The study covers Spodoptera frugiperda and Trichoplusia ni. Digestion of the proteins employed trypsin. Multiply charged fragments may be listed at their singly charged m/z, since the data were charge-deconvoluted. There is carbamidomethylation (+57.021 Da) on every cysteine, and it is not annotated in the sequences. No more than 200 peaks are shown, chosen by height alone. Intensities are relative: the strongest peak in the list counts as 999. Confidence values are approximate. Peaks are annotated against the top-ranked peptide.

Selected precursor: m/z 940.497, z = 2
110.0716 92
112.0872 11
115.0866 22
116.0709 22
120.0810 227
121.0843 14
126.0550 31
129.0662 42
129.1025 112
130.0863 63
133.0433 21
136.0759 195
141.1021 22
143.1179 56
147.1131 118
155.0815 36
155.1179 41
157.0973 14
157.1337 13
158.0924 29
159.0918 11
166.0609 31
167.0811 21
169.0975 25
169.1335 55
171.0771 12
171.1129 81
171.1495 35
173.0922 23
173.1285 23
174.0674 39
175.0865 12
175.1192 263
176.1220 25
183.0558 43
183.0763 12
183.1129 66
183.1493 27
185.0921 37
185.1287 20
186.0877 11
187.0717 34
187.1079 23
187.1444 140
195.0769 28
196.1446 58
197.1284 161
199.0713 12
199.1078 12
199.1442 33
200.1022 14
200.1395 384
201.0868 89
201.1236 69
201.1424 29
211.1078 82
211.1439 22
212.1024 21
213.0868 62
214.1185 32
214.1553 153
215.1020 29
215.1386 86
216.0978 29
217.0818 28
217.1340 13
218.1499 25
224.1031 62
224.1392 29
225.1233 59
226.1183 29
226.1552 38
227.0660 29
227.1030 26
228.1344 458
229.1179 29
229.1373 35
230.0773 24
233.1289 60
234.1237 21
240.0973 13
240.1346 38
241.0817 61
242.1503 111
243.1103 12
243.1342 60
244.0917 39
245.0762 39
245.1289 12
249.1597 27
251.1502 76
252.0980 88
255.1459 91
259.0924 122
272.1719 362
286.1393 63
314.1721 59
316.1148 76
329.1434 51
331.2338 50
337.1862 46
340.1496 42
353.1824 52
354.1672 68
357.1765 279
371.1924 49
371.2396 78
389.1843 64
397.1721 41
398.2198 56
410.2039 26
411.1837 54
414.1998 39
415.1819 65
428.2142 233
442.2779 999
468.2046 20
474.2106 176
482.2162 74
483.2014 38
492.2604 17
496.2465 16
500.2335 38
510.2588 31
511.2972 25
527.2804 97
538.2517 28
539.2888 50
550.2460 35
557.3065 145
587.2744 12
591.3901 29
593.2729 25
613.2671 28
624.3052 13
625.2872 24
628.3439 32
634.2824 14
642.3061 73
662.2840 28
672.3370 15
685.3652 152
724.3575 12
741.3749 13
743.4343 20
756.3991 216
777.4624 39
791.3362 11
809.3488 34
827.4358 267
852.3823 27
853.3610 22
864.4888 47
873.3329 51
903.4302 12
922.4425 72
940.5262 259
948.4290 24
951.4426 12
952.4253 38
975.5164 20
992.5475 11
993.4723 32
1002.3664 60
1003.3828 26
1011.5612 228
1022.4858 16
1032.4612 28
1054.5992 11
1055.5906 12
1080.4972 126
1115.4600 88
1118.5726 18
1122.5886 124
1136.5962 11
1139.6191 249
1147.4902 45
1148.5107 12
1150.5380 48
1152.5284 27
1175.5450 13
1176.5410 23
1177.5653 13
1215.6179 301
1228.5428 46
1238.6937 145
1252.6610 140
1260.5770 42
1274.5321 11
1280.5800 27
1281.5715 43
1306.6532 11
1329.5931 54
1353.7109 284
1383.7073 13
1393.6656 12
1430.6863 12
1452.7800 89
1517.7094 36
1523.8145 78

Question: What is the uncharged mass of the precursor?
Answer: The m/z less the proton mass (1.00728), all multiplied by 2, is 1878.979 Da.

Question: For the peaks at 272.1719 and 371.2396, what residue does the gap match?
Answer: A residue mass of 99.0684, that of valine (V), matches the observed gap of 99.0677.

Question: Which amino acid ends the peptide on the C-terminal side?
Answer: R, arginine.

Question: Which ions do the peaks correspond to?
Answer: 175.1192 y1 +R | 272.1719 y2 +P | 371.2396 y3 +V | 442.2779 y4 +A | 557.3065 y5 +N[+0.9840] | 628.3439 y6 +A | 685.3652 y7 +G | 756.3991 y8 +A | 827.4358 y9 +A | 1011.5612 y11 +AL | 1139.6191 y12 +Q | 1238.6937 y13 +V | 1353.7109 y14 +D | 1452.7800 y15 +V | 1523.8145 y16 +A | 228.1344 b2 +NL | 357.1765 b3 +E | 428.2142 b4 +A | 527.2804 b5 +V | 642.3061 b6 +D | 741.3749 b7 +V | 1252.6610 b13 | 158.0924 y1-17 | 255.1459 y2-17 | 1122.5886 y12-17 | 211.1078 b2-17 | 340.1496 b3-17 | 410.2039 b4-18 | 411.1837 b4-17 | 510.2588 b5-17 | 624.3052 b6-18 | 625.2872 b6-17 | 724.3575 b7-17 | 1306.6532 b14-17 | 200.1395 a2 | 129.0662 int AG | 143.1179 int AV-28 | 157.1337 int AL-28 | 169.1335 int VP-28 | 171.1129 int AV | 173.0922 int EA-28 | 183.0763 int EA-18 | 185.1287 int AL | 187.0717 int AN[+0.9840] | 187.1079 int VD-28 | 197.1284 int VP | 200.1022 int QA | 201.0868 int EA | 215.1020 int VD | 215.1386 int LE-28 | 225.1233 int LE-18 | 243.1342 int LE | 244.0917 int GAN[+0.9840] | 286.1393 int AVD | 314.1721 int LEA | 414.1998 int DVQA | 415.1819 int EAVD | 112.0872 imm. R-17 | 176.1220 y1 M+1 | 201.1424 a2 M+1 | 229.1373 b2 M+1

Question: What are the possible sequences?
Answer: NLEAVDVQALAAGAN[+0.9840]AVPR, 99%

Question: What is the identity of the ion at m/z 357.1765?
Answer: The ion b3 gives the peak at m/z 357.1765; it corresponds to the first 3 residues (NLE), charge 1+.

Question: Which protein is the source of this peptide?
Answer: Vesicle-fusing ATPase (SFRICE_003131, A0A2H1VZQ1, Spodoptera frugiperda), residues 152 to 170; the same sequence is also encoded elsewhere (other genes: 2).